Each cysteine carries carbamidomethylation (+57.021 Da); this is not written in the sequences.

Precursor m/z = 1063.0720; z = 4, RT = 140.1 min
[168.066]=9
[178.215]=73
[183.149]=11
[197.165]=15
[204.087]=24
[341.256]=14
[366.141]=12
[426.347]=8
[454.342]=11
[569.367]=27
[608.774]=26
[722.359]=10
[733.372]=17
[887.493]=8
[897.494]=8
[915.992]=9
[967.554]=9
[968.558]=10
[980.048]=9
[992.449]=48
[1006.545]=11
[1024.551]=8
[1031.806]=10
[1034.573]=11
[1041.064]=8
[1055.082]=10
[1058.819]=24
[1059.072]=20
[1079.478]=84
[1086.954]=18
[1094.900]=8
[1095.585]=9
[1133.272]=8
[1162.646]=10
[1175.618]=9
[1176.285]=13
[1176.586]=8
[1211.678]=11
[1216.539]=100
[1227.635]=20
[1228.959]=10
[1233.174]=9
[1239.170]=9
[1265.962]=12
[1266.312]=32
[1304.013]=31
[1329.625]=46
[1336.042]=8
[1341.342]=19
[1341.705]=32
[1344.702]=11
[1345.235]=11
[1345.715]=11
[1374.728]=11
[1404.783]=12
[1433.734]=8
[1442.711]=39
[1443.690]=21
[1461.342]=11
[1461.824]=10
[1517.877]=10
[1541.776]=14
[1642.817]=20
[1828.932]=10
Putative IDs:
* KVLLDGVQNPRPEDLVGKSLYVSVTVILHSGSDMVQAER, high
PTMs: none
Monoisotopic mass: 4248.2576 Da
Error: +0.3 ppm
Cleavages seen: 18 of 38
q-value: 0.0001
Peak assignments: {"y11": 1216.539, "y10": 1079.478, "y9": 992.449, "y12": 1329.625, "y13": 1442.711, "b5": 569.367, "y11(2+)": 608.774, "p-NH3(4+)": 1058.819, "p-NH3(4+)+i": 1059.072, "y15": 1642.817, "y34(3+)": 1227.635, "y6": 733.372, "y14": 1541.776, "b3": 341.256, "y35(3+)": 1265.962, "y25(2+)": 1344.702, "b4": 454.342, "y17": 1828.932, "b9+i": 968.558, "b9": 967.554, "b18(2+)": 980.048, "y32(3+)": 1175.618, "b17(2+)": 915.992, "b16(2+)": 887.493, "y30(3+)": 1094.900, "a4": 426.347}

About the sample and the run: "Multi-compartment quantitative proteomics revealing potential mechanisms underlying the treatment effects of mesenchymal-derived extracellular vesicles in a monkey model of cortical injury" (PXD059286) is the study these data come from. The sample analysed here came from Macaca mulatta. The sample: material: depleted plasma; health: cortical injury of primary motor cortex; time: 14 days after injury (before second infusion). Protease used: trypsin. Peptides were fragmented with HCD and the spectra were recorded on Orbitrap Fusion Lumos.